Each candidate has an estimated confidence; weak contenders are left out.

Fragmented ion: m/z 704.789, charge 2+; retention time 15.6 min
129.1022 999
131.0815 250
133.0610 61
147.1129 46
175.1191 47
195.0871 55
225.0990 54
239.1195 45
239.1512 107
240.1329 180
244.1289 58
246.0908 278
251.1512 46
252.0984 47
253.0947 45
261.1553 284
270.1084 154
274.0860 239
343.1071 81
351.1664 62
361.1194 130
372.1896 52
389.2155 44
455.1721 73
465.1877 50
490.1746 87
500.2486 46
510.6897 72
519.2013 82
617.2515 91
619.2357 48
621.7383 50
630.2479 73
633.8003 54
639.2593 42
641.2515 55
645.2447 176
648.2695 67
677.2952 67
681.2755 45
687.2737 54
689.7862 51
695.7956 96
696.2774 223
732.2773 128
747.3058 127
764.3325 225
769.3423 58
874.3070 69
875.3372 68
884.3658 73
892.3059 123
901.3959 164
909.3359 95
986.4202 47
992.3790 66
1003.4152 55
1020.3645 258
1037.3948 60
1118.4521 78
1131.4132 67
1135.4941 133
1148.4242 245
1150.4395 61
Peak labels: 133.0610 [y1 +N] | 261.1553 [y2 +K] | 389.2155 [y3 +Q] | 764.3325 [y6 +SC(cam)Q] | 901.3959 [y7 +H] | 1135.4941 [y9 +SF] | 648.2695 [y10^2+ +C(cam)] | 274.0860 [b2 +(+26)-SC(cam)] | 361.1194 [b3 +S] | 645.2447 [b5 +FH] | 732.2773 [b6 +S] | 892.3059 [b7 +C(cam)] | 1020.3645 [b8 +Q] | 510.6897 [b8^2+] | 1148.4242 [b9 +Q] | 244.1289 [y2-NH3] | 372.1896 [y3-NH3] | 500.2486 [y4-NH3] | 747.3058 [y6-NH3] | 884.3658 [y7-NH3] | 639.2593 [y10-H2O^2+] | 343.1071 [b3-H2O] | 490.1746 [b4-H2O] | 874.3070 [b7-H2O] | 630.2479 [b10-NH3^2+] | 246.0908 [a2] | 617.2515 [a5] | 696.2774 [precursor-NH3^2+] | 225.0990 [HS internal]
Peptide matches: {"(+26)-SC(cam)SFHSC(cam)QQKN": "90%"}
Calculated monoisotopic mass: 1407.5660 Da | Share of listed intensity explained: 52% | Observed mass: 1407.563 Da

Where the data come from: Species sampled: Dicentrarchus labrax. Serum proteins run briefly into SDS-PAGE, excised as a single band, trypsin digested; peptides separated by reverse-phase nanoLC (Vanquish Neo) and analysed label-free on an Orbitrap Exploris 480. Sample details: material: blood serum. For digestion, trypsin was used. Source instrument: Orbitrap Exploris 480.